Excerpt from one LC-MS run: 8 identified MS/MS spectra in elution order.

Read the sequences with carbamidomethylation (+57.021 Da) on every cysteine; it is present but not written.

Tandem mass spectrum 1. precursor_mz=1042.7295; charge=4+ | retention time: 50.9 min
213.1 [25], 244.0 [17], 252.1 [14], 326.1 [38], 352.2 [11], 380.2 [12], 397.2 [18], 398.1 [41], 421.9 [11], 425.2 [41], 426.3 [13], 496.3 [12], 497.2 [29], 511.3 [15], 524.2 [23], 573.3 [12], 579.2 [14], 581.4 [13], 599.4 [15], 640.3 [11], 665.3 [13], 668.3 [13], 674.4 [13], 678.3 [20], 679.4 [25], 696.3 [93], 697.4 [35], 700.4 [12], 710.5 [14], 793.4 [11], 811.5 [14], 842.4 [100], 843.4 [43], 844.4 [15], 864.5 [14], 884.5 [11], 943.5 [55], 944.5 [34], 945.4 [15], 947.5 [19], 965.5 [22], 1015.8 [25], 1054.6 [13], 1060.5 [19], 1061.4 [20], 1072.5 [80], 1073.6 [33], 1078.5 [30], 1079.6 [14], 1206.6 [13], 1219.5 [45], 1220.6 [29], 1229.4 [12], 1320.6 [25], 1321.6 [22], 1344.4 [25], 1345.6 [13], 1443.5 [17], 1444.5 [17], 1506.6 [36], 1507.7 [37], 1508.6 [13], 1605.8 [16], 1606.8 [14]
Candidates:
* QAPGAGDVPATIQEEDDDDDVPDLVVGETFETPATEEAPK: 90%
Interpreted peaks:
213.1 [25] b5(2+), 244.0 [17] unknown, 252.1 [14] unknown, 326.1 [38] unknown, 352.2 [11] unknown, 380.2 [12] unknown, 397.2 [18] a5 or b9(2+), 398.1 [41] unknown, 421.9 [11] y8(2+), 425.2 [41] b5, 426.3 [13] unknown, 496.3 [12] unknown, 497.2 [29] unknown, 511.3 [15] unknown, 524.2 [23] unknown, 573.3 [12] y5, 579.2 [14] b7-H2O, 581.4 [13] unknown, 599.4 [15] unknown, 640.3 [11] unknown, 665.3 [13] unknown, 668.3 [13] a8 or b14(2+), 674.4 [13] y6, 678.3 [20] b8-H2O, 679.4 [25] b8-NH3, 696.3 [93] b8, 697.4 [35] b8+i, 700.4 [12] unknown, 710.5 [14] unknown, 793.4 [11] b9, 811.5 [14] unknown, 842.4 [100] y8, 843.4 [43] y8+i, 844.4 [15] unknown, 864.5 [14] b10, 884.5 [11] unknown, 943.5 [55] y9, 944.5 [34] y9+i, 945.4 [15] unknown, 947.5 [19] b11-H2O, 965.5 [22] b11, 1015.8 [25] y19(2+), 1054.6 [13] y10-H2O, 1060.5 [19] b12-H2O, 1061.4 [20] unknown, 1072.5 [80] y10, 1073.6 [33] y10+i, 1078.5 [30] b12, 1079.6 [14] b12+i, 1206.6 [13] b13, 1219.5 [45] y11, 1220.6 [29] y11+i, 1229.4 [12] unknown, 1320.6 [25] y12, 1321.6 [22] y12+i, 1344.4 [25] unknown, 1345.6 [13] unknown, 1443.5 [17] unknown, 1444.5 [17] unknown, 1506.6 [36] y14, 1507.7 [37] y14+i, 1508.6 [13] unknown, 1605.8 [16] y15, 1606.8 [14] y15+i

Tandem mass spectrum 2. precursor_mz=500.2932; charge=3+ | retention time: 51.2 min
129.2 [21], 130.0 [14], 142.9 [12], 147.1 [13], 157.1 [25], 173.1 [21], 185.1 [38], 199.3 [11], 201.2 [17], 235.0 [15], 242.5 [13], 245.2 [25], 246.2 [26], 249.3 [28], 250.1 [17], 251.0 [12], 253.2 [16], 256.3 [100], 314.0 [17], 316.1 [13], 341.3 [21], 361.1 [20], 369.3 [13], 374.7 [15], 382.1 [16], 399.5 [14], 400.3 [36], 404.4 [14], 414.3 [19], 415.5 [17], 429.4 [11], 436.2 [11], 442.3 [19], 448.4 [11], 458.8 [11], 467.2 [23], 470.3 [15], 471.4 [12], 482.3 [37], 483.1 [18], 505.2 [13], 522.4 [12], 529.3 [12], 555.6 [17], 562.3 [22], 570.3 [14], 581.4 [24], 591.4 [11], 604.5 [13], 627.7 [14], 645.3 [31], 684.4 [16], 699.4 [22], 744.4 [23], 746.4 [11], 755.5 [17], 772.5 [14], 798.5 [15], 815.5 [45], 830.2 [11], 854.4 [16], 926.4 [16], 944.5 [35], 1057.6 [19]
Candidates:
* KLSILEAVFHDVK: 99%
Interpreted peaks:
129.2 [21] unknown, 130.0 [14] unknown, 142.9 [12] unknown, 147.1 [13] y1, 157.1 [25] unknown, 173.1 [21] unknown, 185.1 [38] unknown, 199.3 [11] unknown, 201.2 [17] unknown, 235.0 [15] unknown, 242.5 [13] unknown, 245.2 [25] unknown, 246.2 [26] y2, 249.3 [28] unknown, 250.1 [17] unknown, 251.0 [12] unknown, 253.2 [16] unknown, 256.3 [100] unknown, 314.0 [17] unknown, 316.1 [13] unknown, 341.3 [21] unknown, 361.1 [20] unknown, 369.3 [13] b7-H2O(2+), 374.7 [15] unknown, 382.1 [16] unknown, 399.5 [14] unknown, 400.3 [36] unknown, 404.4 [14] unknown, 414.3 [19] unknown, 415.5 [17] unknown, 429.4 [11] unknown, 436.2 [11] unknown, 442.3 [19] b4, 448.4 [11] unknown, 458.8 [11] unknown, 467.2 [23] unknown, 470.3 [15] unknown, 471.4 [12] unknown, 482.3 [37] unknown, 483.1 [18] unknown, 505.2 [13] unknown, 522.4 [12] unknown, 529.3 [12] y9(2+), 555.6 [17] unknown, 562.3 [22] unknown, 570.3 [14] b10(2+), 581.4 [24] unknown, 591.4 [11] unknown, 604.5 [13] unknown, 627.7 [14] b11(2+), 645.3 [31] y5, 684.4 [16] b6, 699.4 [22] unknown, 744.4 [23] y6, 746.4 [11] unknown, 755.5 [17] b7, 772.5 [14] unknown, 798.5 [15] unknown, 815.5 [45] y7, 830.2 [11] unknown, 854.4 [16] unknown, 926.4 [16] unknown, 944.5 [35] y8, 1057.6 [19] y9

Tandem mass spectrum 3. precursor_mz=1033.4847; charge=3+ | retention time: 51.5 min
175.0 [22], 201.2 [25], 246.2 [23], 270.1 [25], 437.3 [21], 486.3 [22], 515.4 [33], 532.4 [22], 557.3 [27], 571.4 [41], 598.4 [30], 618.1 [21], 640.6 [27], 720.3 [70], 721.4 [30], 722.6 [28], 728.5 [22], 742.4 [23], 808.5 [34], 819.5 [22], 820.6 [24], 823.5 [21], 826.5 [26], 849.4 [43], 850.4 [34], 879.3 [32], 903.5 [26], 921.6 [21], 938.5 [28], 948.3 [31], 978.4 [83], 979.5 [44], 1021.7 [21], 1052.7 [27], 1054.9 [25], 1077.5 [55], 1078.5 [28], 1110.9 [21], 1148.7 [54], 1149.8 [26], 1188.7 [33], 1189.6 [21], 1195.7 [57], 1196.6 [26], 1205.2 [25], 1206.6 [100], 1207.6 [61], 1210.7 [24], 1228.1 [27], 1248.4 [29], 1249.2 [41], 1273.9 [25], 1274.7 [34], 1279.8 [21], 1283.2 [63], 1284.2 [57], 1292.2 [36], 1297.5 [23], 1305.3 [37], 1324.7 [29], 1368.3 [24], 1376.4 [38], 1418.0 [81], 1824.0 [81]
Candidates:
* VGPDGVLSIESSSSFETTVEVEEGMEIDR: 90%
Interpreted peaks:
175.0 [22] y1, 201.2 [25] unknown, 246.2 [23] unknown, 270.1 [25] unknown, 437.3 [21] unknown, 486.3 [22] unknown, 515.4 [33] unknown, 532.4 [22] y4, 557.3 [27] unknown, 571.4 [41] unknown, 598.4 [30] unknown, 618.1 [21] unknown, 640.6 [27] unknown, 720.3 [70] y6, 721.4 [30] y6+i, 722.6 [28] unknown, 728.5 [22] unknown, 742.4 [23] unknown, 808.5 [34] unknown, 819.5 [22] unknown, 820.6 [24] unknown, 823.5 [21] unknown, 826.5 [26] unknown, 849.4 [43] y7, 850.4 [34] unknown, 879.3 [32] unknown, 903.5 [26] unknown, 921.6 [21] unknown, 938.5 [28] unknown, 948.3 [31] unknown, 978.4 [83] y8, 979.5 [44] unknown, 1021.7 [21] unknown, 1052.7 [27] unknown, 1054.9 [25] unknown, 1077.5 [55] y9, 1078.5 [28] y9+i, 1110.9 [21] unknown, 1148.7 [54] unknown, 1149.8 [26] unknown, 1188.7 [33] unknown, 1189.6 [21] unknown, 1195.7 [57] unknown, 1196.6 [26] unknown, 1205.2 [25] unknown, 1206.6 [100] y10, 1207.6 [61] y10+i, 1210.7 [24] b13-H2O, 1228.1 [27] unknown, 1248.4 [29] unknown, 1249.2 [41] unknown, 1273.9 [25] unknown, 1274.7 [34] unknown, 1279.8 [21] unknown, 1283.2 [63] unknown, 1284.2 [57] unknown, 1292.2 [36] unknown, 1297.5 [23] b14-H2O, 1305.3 [37] unknown, 1324.7 [29] unknown, 1368.3 [24] unknown, 1376.4 [38] unknown, 1418.0 [81] unknown, 1824.0 [81] unknown

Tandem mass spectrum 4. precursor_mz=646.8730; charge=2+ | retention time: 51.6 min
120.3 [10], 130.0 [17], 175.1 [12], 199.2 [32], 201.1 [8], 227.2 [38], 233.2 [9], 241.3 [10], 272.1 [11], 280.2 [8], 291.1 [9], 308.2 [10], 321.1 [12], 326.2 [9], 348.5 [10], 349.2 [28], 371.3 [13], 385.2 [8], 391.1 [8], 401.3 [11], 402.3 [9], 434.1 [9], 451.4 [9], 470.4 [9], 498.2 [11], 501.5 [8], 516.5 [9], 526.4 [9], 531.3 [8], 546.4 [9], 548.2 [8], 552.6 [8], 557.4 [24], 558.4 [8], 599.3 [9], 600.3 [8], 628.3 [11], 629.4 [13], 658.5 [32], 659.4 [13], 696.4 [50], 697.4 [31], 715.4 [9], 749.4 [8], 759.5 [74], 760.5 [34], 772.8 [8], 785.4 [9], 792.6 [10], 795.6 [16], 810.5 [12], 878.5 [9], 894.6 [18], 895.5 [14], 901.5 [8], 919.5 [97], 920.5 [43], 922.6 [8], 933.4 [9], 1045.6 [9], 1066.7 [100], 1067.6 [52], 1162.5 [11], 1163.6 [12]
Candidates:
* LLFCTTGVLLR: 99%
Interpreted peaks:
120.3 [10] unknown, 130.0 [17] unknown, 175.1 [12] y1, 199.2 [32] a2, 201.1 [8] unknown, 227.2 [38] b2, 233.2 [9] unknown, 241.3 [10] unknown, 272.1 [11] unknown, 280.2 [8] unknown, 291.1 [9] unknown, 308.2 [10] unknown, 321.1 [12] unknown, 326.2 [9] unknown, 348.5 [10] unknown, 349.2 [28] unknown, 371.3 [13] unknown, 385.2 [8] unknown, 391.1 [8] unknown, 401.3 [11] y3, 402.3 [9] unknown, 434.1 [9] unknown, 451.4 [9] unknown, 470.4 [9] unknown, 498.2 [11] unknown, 501.5 [8] unknown, 516.5 [9] unknown, 526.4 [9] unknown, 531.3 [8] unknown, 546.4 [9] unknown, 548.2 [8] unknown, 552.6 [8] unknown, 557.4 [24] y5, 558.4 [8] y5+i, 599.3 [9] unknown, 600.3 [8] unknown, 628.3 [11] unknown, 629.4 [13] unknown, 658.5 [32] y6, 659.4 [13] y6+i, 696.4 [50] unknown, 697.4 [31] unknown, 715.4 [9] unknown, 749.4 [8] unknown, 759.5 [74] y7, 760.5 [34] y7+i, 772.8 [8] unknown, 785.4 [9] unknown, 792.6 [10] unknown, 795.6 [16] unknown, 810.5 [12] unknown, 878.5 [9] unknown, 894.6 [18] unknown, 895.5 [14] unknown, 901.5 [8] y8-H2O, 919.5 [97] y8, 920.5 [43] y8+i, 922.6 [8] unknown, 933.4 [9] unknown, 1045.6 [9] unknown, 1066.7 [100] y9, 1067.6 [52] y9+i, 1162.5 [11] unknown, 1163.6 [12] unknown

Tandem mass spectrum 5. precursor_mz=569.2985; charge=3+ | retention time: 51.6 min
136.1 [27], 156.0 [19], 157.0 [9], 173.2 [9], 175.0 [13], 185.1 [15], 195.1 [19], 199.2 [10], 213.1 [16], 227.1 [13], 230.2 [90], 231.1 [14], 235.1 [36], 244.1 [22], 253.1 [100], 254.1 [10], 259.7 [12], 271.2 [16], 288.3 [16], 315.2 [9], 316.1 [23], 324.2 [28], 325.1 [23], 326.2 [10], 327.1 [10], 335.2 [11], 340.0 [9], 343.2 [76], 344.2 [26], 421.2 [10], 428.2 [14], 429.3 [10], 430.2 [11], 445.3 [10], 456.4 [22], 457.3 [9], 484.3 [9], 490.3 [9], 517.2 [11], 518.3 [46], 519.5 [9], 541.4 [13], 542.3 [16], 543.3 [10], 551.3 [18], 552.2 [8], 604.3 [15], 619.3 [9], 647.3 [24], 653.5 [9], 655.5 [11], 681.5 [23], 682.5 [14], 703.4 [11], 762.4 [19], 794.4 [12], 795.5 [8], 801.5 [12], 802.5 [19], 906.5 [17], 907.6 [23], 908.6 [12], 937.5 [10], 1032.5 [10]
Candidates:
* VLFTLTDGPDEPFVR: 90%
Interpreted peaks:
136.1 [27] unknown, 156.0 [19] unknown, 157.0 [9] unknown, 173.2 [9] unknown, 175.0 [13] y1, 185.1 [15] a2, 195.1 [19] b2-H2O, 199.2 [10] unknown, 213.1 [16] b2, 227.1 [13] unknown, 230.2 [90] unknown, 231.1 [14] unknown, 235.1 [36] unknown, 244.1 [22] unknown, 253.1 [100] unknown, 254.1 [10] unknown, 259.7 [12] unknown, 271.2 [16] unknown, 288.3 [16] unknown, 315.2 [9] unknown, 316.1 [23] unknown, 324.2 [28] unknown, 325.1 [23] unknown, 326.2 [10] unknown, 327.1 [10] unknown, 335.2 [11] unknown, 340.0 [9] unknown, 343.2 [76] unknown, 344.2 [26] unknown, 421.2 [10] y3, 428.2 [14] unknown, 429.3 [10] unknown, 430.2 [11] y7(2+), 445.3 [10] unknown, 456.4 [22] unknown, 457.3 [9] unknown, 484.3 [9] unknown, 490.3 [9] unknown, 517.2 [11] unknown, 518.3 [46] y4, 519.5 [9] y4+i, 541.4 [13] unknown, 542.3 [16] unknown, 543.3 [10] unknown, 551.3 [18] unknown, 552.2 [8] unknown, 604.3 [15] unknown, 619.3 [9] unknown, 647.3 [24] y5, 653.5 [9] unknown, 655.5 [11] unknown, 681.5 [23] unknown, 682.5 [14] unknown, 703.4 [11] unknown, 762.4 [19] y6, 794.4 [12] unknown, 795.5 [8] unknown, 801.5 [12] unknown, 802.5 [19] unknown, 906.5 [17] unknown, 907.6 [23] unknown, 908.6 [12] unknown, 937.5 [10] unknown, 1032.5 [10] unknown

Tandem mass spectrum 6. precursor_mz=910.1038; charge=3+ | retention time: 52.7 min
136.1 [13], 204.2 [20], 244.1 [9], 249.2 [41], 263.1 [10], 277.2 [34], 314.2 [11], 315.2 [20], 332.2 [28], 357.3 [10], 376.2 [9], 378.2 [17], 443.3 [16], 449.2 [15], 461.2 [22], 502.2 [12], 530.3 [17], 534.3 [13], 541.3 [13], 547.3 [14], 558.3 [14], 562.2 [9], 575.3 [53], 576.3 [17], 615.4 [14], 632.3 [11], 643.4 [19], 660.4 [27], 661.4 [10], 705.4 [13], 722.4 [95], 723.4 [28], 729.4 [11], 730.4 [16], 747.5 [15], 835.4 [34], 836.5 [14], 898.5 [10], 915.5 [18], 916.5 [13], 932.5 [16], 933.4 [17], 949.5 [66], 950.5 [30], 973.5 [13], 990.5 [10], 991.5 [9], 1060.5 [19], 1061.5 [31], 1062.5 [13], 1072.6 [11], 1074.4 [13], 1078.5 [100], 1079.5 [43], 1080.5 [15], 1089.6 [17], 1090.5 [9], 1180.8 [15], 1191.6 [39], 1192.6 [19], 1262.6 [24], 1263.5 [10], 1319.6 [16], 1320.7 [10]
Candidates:
* LYVGNLSWGVDDM[+15.9949]ALENLFNEQGK: 99%
Interpreted peaks:
136.1 [13] immonium Y, 204.2 [20] y2, 244.1 [9] unknown, 249.2 [41] a2, 263.1 [10] unknown, 277.2 [34] b2, 314.2 [11] unknown, 315.2 [20] y3-NH3, 332.2 [28] y3, 357.3 [10] unknown, 376.2 [9] b3, 378.2 [17] unknown, 443.3 [16] unknown, 449.2 [15] unknown, 461.2 [22] y4, 502.2 [12] unknown, 530.3 [17] b5-NH3, 534.3 [13] unknown, 541.3 [13] unknown, 547.3 [14] b5, 558.3 [14] unknown, 562.2 [9] unknown, 575.3 [53] y5, 576.3 [17] y5+i, 615.4 [14] unknown, 632.3 [11] unknown, 643.4 [19] b6-NH3, 660.4 [27] b6, 661.4 [10] b6+i, 705.4 [13] y12(2+) or y6-NH3, 722.4 [95] y6, 723.4 [28] y6+i, 729.4 [11] b7-H2O, 730.4 [16] b7-NH3, 747.5 [15] b7, 835.4 [34] y7, 836.5 [14] y7+i, 898.5 [10] y16(2+), 915.5 [18] b8-H2O, 916.5 [13] unknown, 932.5 [16] y8-NH3, 933.4 [17] b8, 949.5 [66] y8, 950.5 [30] y8+i, 973.5 [13] b9-NH3, 990.5 [10] b9, 991.5 [9] unknown, 1060.5 [19] y9-H2O, 1061.5 [31] y9-NH3 or a10, 1062.5 [13] unknown, 1072.6 [11] b10-NH3, 1074.4 [13] unknown, 1078.5 [100] y9, 1079.5 [43] y9+i, 1080.5 [15] unknown, 1089.6 [17] b10, 1090.5 [9] b10+i, 1180.8 [15] unknown, 1191.6 [39] y10, 1192.6 [19] y10+i, 1262.6 [24] y11, 1263.5 [10] y11+i, 1319.6 [16] b12, 1320.7 [10] b12+i

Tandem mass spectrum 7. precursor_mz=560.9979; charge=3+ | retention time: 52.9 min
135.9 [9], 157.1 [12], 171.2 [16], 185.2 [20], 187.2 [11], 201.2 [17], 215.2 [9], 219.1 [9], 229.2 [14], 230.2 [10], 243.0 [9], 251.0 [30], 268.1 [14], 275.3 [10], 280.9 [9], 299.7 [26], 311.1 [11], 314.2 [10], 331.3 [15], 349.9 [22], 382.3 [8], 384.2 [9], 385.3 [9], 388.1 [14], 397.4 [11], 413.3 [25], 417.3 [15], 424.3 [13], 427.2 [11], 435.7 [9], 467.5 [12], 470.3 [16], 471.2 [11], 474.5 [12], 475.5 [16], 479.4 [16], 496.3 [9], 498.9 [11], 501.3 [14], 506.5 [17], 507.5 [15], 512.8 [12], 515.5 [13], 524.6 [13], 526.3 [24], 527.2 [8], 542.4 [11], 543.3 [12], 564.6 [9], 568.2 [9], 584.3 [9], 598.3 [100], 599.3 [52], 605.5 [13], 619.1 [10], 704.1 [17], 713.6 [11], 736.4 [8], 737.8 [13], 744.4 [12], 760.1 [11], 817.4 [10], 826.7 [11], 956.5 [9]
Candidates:
* LALEVLSEDLPGILAK: 90%
Interpreted peaks:
135.9 [9] unknown, 157.1 [12] a2, 171.2 [16] unknown, 185.2 [20] unknown, 187.2 [11] unknown, 201.2 [17] unknown, 215.2 [9] unknown, 219.1 [9] unknown, 229.2 [14] unknown, 230.2 [10] unknown, 243.0 [9] unknown, 251.0 [30] unknown, 268.1 [14] unknown, 275.3 [10] unknown, 280.9 [9] unknown, 299.7 [26] y6(2+), 311.1 [11] unknown, 314.2 [10] y3-NH3, 331.3 [15] y3, 349.9 [22] unknown, 382.3 [8] unknown, 384.2 [9] unknown, 385.3 [9] unknown, 388.1 [14] unknown, 397.4 [11] unknown, 413.3 [25] unknown, 417.3 [15] unknown, 424.3 [13] unknown, 427.2 [11] b4, 435.7 [9] unknown, 467.5 [12] unknown, 470.3 [16] unknown, 471.2 [11] unknown, 474.5 [12] unknown, 475.5 [16] unknown, 479.4 [16] unknown, 496.3 [9] unknown, 498.9 [11] unknown, 501.3 [14] y5, 506.5 [17] unknown, 507.5 [15] unknown, 512.8 [12] unknown, 515.5 [13] unknown, 524.6 [13] unknown, 526.3 [24] b5, 527.2 [8] b5+i, 542.4 [11] b10(2+), 543.3 [12] unknown, 564.6 [9] unknown, 568.2 [9] unknown, 584.3 [9] unknown, 598.3 [100] y6, 599.3 [52] y6+i, 605.5 [13] unknown, 619.1 [10] unknown, 704.1 [17] unknown, 713.6 [11] unknown, 736.4 [8] unknown, 737.8 [13] unknown, 744.4 [12] unknown, 760.1 [11] unknown, 817.4 [10] unknown, 826.7 [11] unknown, 956.5 [9] unknown

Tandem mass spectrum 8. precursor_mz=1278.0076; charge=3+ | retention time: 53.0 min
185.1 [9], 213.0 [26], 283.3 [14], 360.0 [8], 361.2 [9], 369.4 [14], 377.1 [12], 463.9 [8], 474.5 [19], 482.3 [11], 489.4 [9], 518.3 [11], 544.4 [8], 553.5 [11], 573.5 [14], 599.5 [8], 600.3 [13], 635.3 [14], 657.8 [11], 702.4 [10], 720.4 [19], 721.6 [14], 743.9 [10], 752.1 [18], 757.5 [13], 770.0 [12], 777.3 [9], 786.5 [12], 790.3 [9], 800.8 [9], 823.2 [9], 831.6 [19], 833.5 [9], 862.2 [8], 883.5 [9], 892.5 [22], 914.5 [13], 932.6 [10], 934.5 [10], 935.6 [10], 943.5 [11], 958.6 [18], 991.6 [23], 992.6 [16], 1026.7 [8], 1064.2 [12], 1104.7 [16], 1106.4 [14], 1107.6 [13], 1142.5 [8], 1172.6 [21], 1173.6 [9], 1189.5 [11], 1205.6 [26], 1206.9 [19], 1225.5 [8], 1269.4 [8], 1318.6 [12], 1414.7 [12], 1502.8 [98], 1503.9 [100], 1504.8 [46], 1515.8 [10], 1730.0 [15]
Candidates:
* VIVSTVASGQTEPYVGTSDLVLIPSLVDVCGINSVSR: 90%
Interpreted peaks:
185.1 [9] unknown, 213.0 [26] unknown, 283.3 [14] unknown, 360.0 [8] unknown, 361.2 [9] y3, 369.4 [14] unknown, 377.1 [12] unknown, 463.9 [8] unknown, 474.5 [19] unknown, 482.3 [11] b5-H2O, 489.4 [9] unknown, 518.3 [11] unknown, 544.4 [8] y5-H2O, 553.5 [11] unknown, 573.5 [14] unknown, 599.5 [8] b6, 600.3 [13] unknown, 635.3 [14] unknown, 657.8 [11] unknown, 702.4 [10] unknown, 720.4 [19] unknown, 721.6 [14] unknown, 743.9 [10] unknown, 752.1 [18] y14(2+), 757.5 [13] b8, 770.0 [12] unknown, 777.3 [9] unknown, 786.5 [12] a9, 790.3 [9] unknown, 800.8 [9] unknown, 823.2 [9] unknown, 831.6 [19] unknown, 833.5 [9] unknown, 862.2 [8] unknown, 883.5 [9] unknown, 892.5 [22] y8, 914.5 [13] a10 or y17(2+), 932.6 [10] unknown, 934.5 [10] unknown, 935.6 [10] unknown, 943.5 [11] unknown, 958.6 [18] unknown, 991.6 [23] y9, 992.6 [16] y9+i, 1026.7 [8] unknown, 1064.2 [12] unknown, 1104.7 [16] unknown, 1106.4 [14] y10, 1107.6 [13] y10+i, 1142.5 [8] unknown, 1172.6 [21] b12, 1173.6 [9] b12+i, 1189.5 [11] unknown, 1205.6 [26] y11, 1206.9 [19] unknown, 1225.5 [8] unknown, 1269.4 [8] unknown, 1318.6 [12] y12, 1414.7 [12] b14-H2O, 1502.8 [98] y14, 1503.9 [100] a15, 1504.8 [46] unknown, 1515.8 [10] unknown, 1730.0 [15] unknown

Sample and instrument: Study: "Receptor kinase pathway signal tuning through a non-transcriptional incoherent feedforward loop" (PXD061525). Material from Arabidopsis thaliana was analysed. The study asks how CLE45 peptide signalling through the receptor kinase BAM3 regulates its downstream effector MAKR5 in Arabidopsis vascular development. MAKR5-GFP was immunoprecipitated from wild-type or bam3-2 backgrounds after mock or CLE45 treatment in three experiments (roots, seedlings, VISUAL-assay cotyledons). Interactors and MAKR5 phosphorylation were analysed by LC-MS/MS. Recorded for this sample: treatment: CLE45 peptide; material: roots; dose: 20 nM; time: 3 h treatment; extract: anti-GFP immunoprecipitate, gel lane 15-250 kDa. Proteolytic enzyme: trypsin. MS/MS acquired on Orbitrap Fusion. Fragment tolerance: 0.5 m/z.